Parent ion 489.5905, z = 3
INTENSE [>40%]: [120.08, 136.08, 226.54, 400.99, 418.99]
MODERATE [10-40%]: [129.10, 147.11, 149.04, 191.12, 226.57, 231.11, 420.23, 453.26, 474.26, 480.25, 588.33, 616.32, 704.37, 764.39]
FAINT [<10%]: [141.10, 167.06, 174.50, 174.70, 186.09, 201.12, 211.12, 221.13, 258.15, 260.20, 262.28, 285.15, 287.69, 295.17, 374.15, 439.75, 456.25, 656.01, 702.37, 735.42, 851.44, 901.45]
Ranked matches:
- ARPQYFANVC(cam)LK (99%)
Modifications: carbamidomethylation on C10 | Calculated mass: 1465.7500 Da | Precursor mass error: -0.2 ppm | Intensity explained: 41% | Backbone bonds with an ion: 6 of 11 | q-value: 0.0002 | Source protein: Argonaute-like protein (FOMPIDRAFT_1058570, S8FRA0) | Residues: 601-612
Fragment assignments:
120.08: immonium F
129.10: y1-H2O
136.08: immonium Y
147.11: y1
211.12: b2-NH3
260.20: y2
285.15: internal-ANV
420.23: y3
453.26: b4
616.32: b5
704.37: y6
851.44: y7

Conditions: organism=Fomitopsis pinicola. Peptides were generated by digestion with trypsin. MS instrument: Orbitrap Exploris 480.